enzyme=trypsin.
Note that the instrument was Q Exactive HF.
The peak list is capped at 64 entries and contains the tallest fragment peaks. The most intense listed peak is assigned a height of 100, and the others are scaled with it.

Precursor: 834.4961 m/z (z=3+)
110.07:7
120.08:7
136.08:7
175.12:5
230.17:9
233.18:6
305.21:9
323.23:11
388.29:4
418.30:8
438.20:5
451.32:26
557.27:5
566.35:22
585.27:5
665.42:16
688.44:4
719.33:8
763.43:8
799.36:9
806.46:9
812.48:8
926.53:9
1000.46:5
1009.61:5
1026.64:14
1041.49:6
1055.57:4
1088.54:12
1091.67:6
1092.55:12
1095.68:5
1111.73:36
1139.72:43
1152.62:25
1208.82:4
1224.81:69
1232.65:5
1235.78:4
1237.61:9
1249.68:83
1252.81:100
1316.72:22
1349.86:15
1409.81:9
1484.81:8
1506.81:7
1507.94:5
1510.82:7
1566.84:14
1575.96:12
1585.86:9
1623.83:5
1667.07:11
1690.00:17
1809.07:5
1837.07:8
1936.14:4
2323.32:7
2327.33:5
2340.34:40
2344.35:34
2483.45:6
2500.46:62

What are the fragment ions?
y1 +K(tmtpro): 451.32
y2 +D: 566.35
y3 +V: 665.42
y4 +F: 812.48
y5 +N: 926.53
y6 +E: 1055.57
y7 +P: 1152.62
y8 +P: 1249.68
b1 +(tmtpro)-I: 418.30
b3 +NR: 688.44
b7: 1026.64
b8 +I: 1139.72
b9 +L: 1252.81
b10 +P: 1349.86
b12 +PE: 1575.96
b13 +N: 1690.00
b14 +F: 1837.07
b15 +V: 1936.14
y8-NH3: 1232.65
b7-NH3: 1009.61
b9-NH3: 1235.78
a8: 1111.73
a9: 1224.81
a14: 1809.07
PPEN internal: 438.20
PPENF internal: 585.27
imm F: 120.08
whole tag: 305.21

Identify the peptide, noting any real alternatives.
#1 (tmtpro)-INRPALGILPPENFVDK(tmtpro) (prob. 0.99)

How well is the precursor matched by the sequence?
Error +0.1 ppm vs. calculated m/z 834.4960.

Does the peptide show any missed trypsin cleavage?
None present.